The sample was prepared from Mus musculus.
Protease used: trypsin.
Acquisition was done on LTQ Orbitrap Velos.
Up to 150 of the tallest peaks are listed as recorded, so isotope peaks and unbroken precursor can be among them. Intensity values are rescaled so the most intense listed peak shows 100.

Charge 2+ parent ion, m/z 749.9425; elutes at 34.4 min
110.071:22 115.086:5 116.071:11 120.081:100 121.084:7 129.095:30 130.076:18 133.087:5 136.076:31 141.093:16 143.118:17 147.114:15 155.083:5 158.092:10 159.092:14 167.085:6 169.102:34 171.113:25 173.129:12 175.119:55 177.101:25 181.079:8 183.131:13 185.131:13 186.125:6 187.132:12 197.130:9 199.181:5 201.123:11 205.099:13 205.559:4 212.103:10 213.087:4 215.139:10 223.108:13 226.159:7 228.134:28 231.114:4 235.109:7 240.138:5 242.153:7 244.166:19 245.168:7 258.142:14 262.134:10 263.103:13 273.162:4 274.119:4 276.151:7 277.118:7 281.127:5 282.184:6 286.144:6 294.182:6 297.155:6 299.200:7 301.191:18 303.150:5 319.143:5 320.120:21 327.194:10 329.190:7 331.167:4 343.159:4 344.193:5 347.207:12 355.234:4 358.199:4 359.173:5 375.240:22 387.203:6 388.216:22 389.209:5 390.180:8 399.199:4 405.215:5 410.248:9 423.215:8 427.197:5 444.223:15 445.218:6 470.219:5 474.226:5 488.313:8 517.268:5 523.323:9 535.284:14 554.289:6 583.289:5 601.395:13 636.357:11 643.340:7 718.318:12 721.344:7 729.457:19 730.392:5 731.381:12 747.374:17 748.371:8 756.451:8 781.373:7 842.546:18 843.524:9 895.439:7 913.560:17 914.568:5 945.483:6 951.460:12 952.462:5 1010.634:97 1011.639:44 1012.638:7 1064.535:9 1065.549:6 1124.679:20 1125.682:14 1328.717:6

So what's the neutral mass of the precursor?
That works out to 1497.870 Da: (m/z − 1.00728) × 2.

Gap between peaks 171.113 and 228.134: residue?
The spacing of 57.021 matches glycine (G), whose residue mass is 57.021.

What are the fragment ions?
immonium F (120.081); immonium F 13C (121.084); a_2 (143.118); y_1-NH3 (158.092); b_2 (171.113); y_1 (175.119); b_3 (228.134); GFN internal (319.143); LQL internal (355.234); FNP internal (359.173); AGFN internal (390.180); PALQL internal (523.323); y_6 (729.457); y_7 (842.546); y_9 (1010.634); y_9 13C (1011.639); y_9 13C2 (1012.638); y_10 (1124.679); y_10 13C (1125.682)

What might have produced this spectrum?
VAGFNPALQLILSR
Match probability: 99%

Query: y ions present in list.
y1, y6, y7, y9 and y10.